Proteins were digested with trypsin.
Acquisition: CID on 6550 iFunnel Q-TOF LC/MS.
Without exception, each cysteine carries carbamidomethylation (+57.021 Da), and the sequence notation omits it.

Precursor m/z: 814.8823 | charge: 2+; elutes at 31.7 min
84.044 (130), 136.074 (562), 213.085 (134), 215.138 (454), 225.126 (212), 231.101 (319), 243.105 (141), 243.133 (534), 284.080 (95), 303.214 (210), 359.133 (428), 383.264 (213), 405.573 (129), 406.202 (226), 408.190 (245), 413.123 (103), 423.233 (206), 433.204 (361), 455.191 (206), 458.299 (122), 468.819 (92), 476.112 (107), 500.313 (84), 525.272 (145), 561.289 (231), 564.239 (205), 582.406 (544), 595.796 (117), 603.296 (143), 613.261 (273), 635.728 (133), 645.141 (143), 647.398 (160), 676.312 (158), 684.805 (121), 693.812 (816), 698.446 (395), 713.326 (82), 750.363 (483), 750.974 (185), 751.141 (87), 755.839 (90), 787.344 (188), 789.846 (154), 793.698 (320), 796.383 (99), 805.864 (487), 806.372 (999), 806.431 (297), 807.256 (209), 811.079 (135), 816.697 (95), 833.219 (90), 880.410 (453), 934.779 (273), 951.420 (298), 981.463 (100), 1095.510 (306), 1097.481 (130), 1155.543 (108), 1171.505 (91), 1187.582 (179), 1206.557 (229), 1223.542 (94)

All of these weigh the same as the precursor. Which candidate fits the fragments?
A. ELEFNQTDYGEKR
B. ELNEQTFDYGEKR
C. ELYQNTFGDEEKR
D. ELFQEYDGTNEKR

C. Count the b and y ions that match: 4 for A, 4 for B, 10 for C and 4 for D.

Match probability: 99%
Peak annotations: 806.372 [p-NH3²⁺] | 693.812 [y11²⁺] | 136.074 [Imm-Y] | 243.133 [b2] | 805.864 [p-H2O²⁺] | 750.363 [y12²⁺] | 215.138 [a2] | 880.410 [y7] | 1095.510 [y9] | 561.289 [y4] | 1206.557 [y10-NH3] | 406.202 [b3] | 225.126 [b2-H2O] | 303.214 [y2] | 84.044 [Imm-E-H2O] | 684.805 [y11-H2O²⁺] | 981.463 [y8] | 1223.542 [y10]